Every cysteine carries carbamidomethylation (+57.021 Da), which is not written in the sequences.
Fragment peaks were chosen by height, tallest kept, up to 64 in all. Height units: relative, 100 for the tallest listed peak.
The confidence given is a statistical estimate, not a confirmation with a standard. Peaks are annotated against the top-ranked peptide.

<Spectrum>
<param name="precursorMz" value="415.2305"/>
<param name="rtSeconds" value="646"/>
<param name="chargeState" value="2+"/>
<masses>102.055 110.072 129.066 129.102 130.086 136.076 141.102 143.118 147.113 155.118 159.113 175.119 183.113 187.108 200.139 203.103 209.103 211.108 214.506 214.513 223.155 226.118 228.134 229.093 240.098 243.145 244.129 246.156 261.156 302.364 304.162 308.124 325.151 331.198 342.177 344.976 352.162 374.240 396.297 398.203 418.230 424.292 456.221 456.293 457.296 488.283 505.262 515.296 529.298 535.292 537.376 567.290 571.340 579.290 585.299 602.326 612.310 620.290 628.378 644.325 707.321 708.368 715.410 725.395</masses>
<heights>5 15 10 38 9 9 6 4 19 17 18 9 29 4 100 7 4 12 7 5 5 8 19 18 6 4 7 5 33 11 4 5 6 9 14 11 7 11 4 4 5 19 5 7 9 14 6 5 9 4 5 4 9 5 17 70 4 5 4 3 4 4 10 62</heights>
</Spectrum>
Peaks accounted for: 129.102 -> y1-18; 130.086 -> y1-17; 147.113 -> y1; 200.139 -> a2; 211.108 -> b2-17; 228.134 -> b2; 229.093 -> NN internal; 243.145 -> y2-18; 244.129 -> y2-17; 261.156 -> y2; 325.151 -> b3-17; 342.177 -> b3; 374.240 -> y3; 456.221 -> b4; 488.283 -> y4; 585.299 -> y5-17; 602.326 -> y5; 715.410 -> y6
Suggested sequence: NLNNLNK
ID confidence: high, 99%
Monoisotopic mass: 828.4454 Da
Error: +1.3 ppm
Matched intensity: 50%
Backbone bonds with an ion: 6 of 6
Precursor neutral mass: 828.446 Da

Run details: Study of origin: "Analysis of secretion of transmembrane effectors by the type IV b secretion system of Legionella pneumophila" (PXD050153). Sample from Legionella pneumophila. The proteins underwent trypsin digestion. Mass spectrometer: Q Exactive. Fragmentation method: HCD.